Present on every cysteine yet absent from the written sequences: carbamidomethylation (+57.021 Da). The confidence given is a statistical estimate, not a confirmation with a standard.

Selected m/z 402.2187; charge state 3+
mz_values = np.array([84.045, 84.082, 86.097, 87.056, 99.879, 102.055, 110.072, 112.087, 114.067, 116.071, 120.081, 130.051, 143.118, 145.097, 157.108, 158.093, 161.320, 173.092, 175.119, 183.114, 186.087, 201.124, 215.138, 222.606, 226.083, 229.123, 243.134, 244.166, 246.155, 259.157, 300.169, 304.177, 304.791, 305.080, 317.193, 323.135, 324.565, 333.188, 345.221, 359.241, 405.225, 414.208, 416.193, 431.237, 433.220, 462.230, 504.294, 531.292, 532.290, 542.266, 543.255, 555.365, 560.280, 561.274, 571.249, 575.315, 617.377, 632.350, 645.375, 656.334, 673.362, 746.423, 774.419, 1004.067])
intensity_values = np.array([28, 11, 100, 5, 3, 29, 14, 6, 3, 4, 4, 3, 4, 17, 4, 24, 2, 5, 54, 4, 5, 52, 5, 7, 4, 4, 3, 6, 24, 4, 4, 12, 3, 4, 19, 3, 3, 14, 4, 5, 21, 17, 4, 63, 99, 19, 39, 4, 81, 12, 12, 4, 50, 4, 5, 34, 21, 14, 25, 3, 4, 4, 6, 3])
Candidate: RFEVLENAAR
Estimated confidence: 99%
PTMs: none
Elemental formula: C52H85N17O16
Precursor error: -1.4 ppm
Intensity explained: 74%
Cleavages seen: 8 of 9
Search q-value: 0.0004
Protein: Uncharacterized protein (SMACR_08508, A0A8S8ZRS7)
Residues: 50-59
Organism: Sordaria macrospora
Precursor neutral mass: 1203.634 Da
Order not shown by the fragments: R1-F2
Fragment ions:
- 86.097: imm L/I
- 433.220: b3
- 532.290: b4
- 431.237: y4
- 175.119: y1
- 560.280: y5
- 504.294: a4
- 102.055: imm E
- 84.045: imm E-H2O
- 645.375: b5
- 246.155: y2
- 158.093: y1-NH3
- 617.377: a5
- 405.225: a3
- 317.193: y3
- 414.208: y4-NH3
- 542.266: y5-H2O
- 543.255: y5-NH3
- 304.177: b2
- 774.419: b6
- 112.087: imm R-NH3
- 186.087: int(NA)
- 215.138: int(LE-CO)
- 87.056: imm N
- 120.081: imm F
- 300.169: y3-NH3
- 673.362: y6
- 157.108: y1-H2O
- 746.423: a6
- 416.193: b3-NH3
- 656.334: y6-NH3
- 243.134: int(LE)

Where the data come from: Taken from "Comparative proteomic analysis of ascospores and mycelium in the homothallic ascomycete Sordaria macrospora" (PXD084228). Taxonomy: Sordaria macrospora. Conditions of this sample: genotype: wild type; medium: SWG medium. The protein sample was treated with trypsin for digestion. Note that the data were acquired on Q Exactive HF with HCD fragmentation.